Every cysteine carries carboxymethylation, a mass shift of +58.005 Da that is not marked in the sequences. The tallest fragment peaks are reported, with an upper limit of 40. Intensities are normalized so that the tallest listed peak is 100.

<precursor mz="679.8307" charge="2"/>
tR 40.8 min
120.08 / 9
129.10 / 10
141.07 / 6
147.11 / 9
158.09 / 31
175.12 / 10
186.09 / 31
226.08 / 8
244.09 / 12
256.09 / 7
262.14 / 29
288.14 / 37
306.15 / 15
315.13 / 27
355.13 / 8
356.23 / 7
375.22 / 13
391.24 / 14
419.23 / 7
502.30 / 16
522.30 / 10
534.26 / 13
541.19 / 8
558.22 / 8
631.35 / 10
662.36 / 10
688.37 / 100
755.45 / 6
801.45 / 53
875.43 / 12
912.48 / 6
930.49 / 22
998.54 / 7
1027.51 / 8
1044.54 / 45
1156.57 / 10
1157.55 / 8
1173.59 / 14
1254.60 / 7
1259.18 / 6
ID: NAENELGEVT(fo)VR (confidence 85%)
Modified residues: formylation on T10
Chemical formula: C55H91N17O23
Calculated monoisotopic mass: 1357.6474 Da
Mass error: -0.4 ppm
Explained intensity: 63%
From protein: Paramyosin (MEDL_24660, A0A8S3RM96)
Neutral mass: 1357.647 Da
Residues the ladder does not order: N1-A2, V9-V11
Peak labels: 158.09: a2, 175.12: y1, 186.09: b2, 226.08: internal EN-H2O, 244.09: internal EN, 315.13: b3, 502.30: y4, 541.19: b5-NH3, 558.22: b5, 631.35: y5, 688.37: y6, 801.45: y7, 912.48: y8-H2O, 930.49: y8, 1027.51: y9-NH3, 1044.54: y9, 1156.57: y10-NH3, 1173.59: y10

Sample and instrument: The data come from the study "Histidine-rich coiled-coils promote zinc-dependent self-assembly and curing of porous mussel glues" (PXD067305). The sample comes from Mytilus edulis. The study examines a histidine-rich mussel foot protein (mefp-12) and its role in zinc-dependent assembly and curing of mussel adhesive plaques. Gel bands of mussel glue proteins were analysed by proteomics to identify proteins. Peptides were produced with trypsin as the protease. Recorded on Orbitrap Fusion.